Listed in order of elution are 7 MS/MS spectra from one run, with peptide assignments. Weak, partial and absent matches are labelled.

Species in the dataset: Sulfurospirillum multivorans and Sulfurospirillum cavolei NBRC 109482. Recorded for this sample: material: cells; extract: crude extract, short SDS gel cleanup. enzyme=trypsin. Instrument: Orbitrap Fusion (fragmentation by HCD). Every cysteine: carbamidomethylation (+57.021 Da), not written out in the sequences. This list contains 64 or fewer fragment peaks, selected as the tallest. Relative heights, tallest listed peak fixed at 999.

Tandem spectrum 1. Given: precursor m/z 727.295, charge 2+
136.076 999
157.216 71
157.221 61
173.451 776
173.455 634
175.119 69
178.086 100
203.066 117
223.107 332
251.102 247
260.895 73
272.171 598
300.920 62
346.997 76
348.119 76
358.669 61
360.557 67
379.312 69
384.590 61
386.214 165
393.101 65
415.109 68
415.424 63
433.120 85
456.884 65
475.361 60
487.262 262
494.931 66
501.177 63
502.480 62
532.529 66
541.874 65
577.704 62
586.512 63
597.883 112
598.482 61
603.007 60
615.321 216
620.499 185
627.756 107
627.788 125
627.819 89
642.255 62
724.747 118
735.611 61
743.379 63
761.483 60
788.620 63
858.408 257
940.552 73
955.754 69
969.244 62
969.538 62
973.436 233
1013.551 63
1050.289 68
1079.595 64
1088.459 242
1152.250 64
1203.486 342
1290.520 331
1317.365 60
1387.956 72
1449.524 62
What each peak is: no assignments
Candidate peptides: unassigned
Measured neutral mass: 1452.575 Da

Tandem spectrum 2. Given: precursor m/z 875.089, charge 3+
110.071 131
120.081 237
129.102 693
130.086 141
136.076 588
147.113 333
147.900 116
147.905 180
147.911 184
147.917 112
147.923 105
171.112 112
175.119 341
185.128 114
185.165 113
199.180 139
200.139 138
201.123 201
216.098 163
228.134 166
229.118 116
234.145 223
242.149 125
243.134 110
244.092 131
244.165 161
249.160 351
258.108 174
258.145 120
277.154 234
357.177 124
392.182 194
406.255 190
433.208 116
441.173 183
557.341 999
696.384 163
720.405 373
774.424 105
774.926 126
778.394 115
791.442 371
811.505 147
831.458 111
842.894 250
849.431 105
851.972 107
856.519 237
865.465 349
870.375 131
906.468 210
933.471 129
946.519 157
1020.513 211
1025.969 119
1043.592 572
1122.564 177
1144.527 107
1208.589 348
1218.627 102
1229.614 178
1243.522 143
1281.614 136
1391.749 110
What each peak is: no assignments
Candidate peptides: no reliable match
Measured neutral mass: 2622.245 Da

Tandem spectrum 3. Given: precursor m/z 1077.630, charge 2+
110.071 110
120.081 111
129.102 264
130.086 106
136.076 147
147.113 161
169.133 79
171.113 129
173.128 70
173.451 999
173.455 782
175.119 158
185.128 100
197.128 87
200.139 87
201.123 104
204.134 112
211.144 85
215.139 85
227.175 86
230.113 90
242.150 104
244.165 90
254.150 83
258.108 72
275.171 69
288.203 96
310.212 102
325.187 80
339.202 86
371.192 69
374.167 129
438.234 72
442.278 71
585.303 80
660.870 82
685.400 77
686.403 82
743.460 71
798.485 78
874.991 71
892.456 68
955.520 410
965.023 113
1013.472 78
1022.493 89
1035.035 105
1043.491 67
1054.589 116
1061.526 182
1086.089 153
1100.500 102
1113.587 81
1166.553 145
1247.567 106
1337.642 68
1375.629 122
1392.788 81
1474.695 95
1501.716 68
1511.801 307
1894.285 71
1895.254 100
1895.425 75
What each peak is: no assignments
Candidate peptides: none found
Measured neutral mass: 2153.245 Da

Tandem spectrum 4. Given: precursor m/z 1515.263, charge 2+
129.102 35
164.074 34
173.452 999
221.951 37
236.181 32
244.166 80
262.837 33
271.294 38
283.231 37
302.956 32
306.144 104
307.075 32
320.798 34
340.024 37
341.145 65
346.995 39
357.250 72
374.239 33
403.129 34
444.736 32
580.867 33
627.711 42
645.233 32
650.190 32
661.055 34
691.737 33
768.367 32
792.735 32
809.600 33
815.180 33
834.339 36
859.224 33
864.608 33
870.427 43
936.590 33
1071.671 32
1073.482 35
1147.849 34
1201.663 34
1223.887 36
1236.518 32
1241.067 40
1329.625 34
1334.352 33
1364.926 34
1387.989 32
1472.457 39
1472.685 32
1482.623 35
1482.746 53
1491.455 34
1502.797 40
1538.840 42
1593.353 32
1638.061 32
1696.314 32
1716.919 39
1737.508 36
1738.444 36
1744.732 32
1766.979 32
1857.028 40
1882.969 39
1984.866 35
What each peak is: no assignments
Candidate peptides: no peptide assigned
Measured neutral mass: 3028.511 Da

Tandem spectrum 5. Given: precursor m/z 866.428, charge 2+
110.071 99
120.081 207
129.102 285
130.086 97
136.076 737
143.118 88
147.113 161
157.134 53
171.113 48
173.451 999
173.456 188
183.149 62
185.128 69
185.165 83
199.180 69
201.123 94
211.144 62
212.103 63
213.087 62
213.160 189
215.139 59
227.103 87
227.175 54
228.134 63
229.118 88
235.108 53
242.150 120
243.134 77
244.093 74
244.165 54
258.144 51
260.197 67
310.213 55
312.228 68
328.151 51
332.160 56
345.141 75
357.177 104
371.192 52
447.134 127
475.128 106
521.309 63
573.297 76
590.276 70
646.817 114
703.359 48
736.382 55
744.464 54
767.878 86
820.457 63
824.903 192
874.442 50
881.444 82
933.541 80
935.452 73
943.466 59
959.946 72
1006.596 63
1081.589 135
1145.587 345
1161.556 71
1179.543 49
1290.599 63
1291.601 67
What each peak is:
y1-H2O	129.102
imm(F)	120.081
y1	147.113
imm(H)	110.071
y1-NH3	130.086
y2	260.197
b7	943.466
Candidate peptides:
1. KRCDVFHVEEDGLK | tentative, 55%
Measured neutral mass: 1730.841 Da

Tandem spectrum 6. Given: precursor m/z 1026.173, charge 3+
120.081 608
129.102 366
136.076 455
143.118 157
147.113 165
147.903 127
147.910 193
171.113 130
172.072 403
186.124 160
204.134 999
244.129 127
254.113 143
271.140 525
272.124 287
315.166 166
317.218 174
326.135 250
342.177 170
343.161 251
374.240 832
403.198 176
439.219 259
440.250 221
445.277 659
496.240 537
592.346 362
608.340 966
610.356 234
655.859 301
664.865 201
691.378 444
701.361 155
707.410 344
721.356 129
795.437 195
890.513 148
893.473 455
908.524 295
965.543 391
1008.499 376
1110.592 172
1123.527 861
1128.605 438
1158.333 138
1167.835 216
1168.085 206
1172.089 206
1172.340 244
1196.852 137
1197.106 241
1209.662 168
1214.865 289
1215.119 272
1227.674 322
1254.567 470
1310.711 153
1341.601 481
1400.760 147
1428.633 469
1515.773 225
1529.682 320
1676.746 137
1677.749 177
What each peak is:
y2	204.134
y6	608.340
y11	1123.527
y4	374.240
y5	445.277
imm(F)	120.081
y10-NH3²⁺	496.240
y13	1341.601
y12	1254.567
y14	1428.633
y9	893.473
imm(Y)	136.076
b12	1128.605
b11	965.543
y10	1008.499
y1-H2O	129.102
b7-H2O	592.346
y7	707.410
b13	1227.674
y15	1529.682
b10	908.524
b7	610.356
b5	440.250
b9	795.437
y16 M+1	1677.749
y3	317.218
b12-H2O	1110.592
b13-H2O	1209.662
y1	147.113
y2-H2O	186.124
internal LG-CO	143.118
b14-H2O	1310.711
b10-H2O	890.513
y16	1676.746
internal LG	171.113
Candidate peptides:
1. ATGPLGLGQLGYVTAFTSSMDDGEVYAGLGK picked at isotope +1 | fairly confident, 90%
Mods: none
Elemental formula: C136H211N33O46S
Matched intensity: 67%
Measured neutral mass: 3075.497 Da (M+1 peak)

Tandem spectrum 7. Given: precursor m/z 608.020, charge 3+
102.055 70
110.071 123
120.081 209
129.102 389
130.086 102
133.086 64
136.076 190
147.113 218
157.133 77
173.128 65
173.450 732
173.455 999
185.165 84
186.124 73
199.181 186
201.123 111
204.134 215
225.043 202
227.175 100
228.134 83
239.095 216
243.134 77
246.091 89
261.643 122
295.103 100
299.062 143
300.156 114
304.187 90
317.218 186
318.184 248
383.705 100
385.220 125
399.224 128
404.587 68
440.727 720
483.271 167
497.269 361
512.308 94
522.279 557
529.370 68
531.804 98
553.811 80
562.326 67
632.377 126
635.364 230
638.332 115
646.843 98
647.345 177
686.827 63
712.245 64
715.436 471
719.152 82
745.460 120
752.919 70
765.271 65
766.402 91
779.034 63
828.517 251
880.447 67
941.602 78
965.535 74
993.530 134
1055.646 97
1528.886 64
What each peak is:
b7²⁺	440.727
b4	522.279
y7	715.436
y1-H2O	129.102
b8²⁺	497.269
y8	828.517
b5²⁺	318.184
b5	635.364
y1	147.113
y2	204.134
y3	317.218
internal LI-CO	199.181
b11²⁺ M+1	647.345
b8	993.530
internal GELV	399.224
b3	385.220
imm(H)	110.071
b4²⁺	261.643
b11-NH3²⁺	638.332
internal IGE	300.156
y1-NH3	130.086
internal LI	227.175
b6²⁺	383.705
b11²⁺	646.843
y10	1055.646
b6	766.402
internal MN	246.091
internal NL	228.134
b9²⁺	553.811
y9	941.602
internal EL	243.134
a8	965.535
y2-H2O	186.124
b13²⁺	752.919
imm(E)	102.055
y5	529.370
b7	880.447
Candidate peptides:
1. RLDHLMNLIGELVLGK picked at isotope +1 | fairly confident, 90%
Mods: none
Elemental formula: C81H141N23O22S
Matched intensity: 59%
Measured neutral mass: 1821.038 Da (M+1 peak)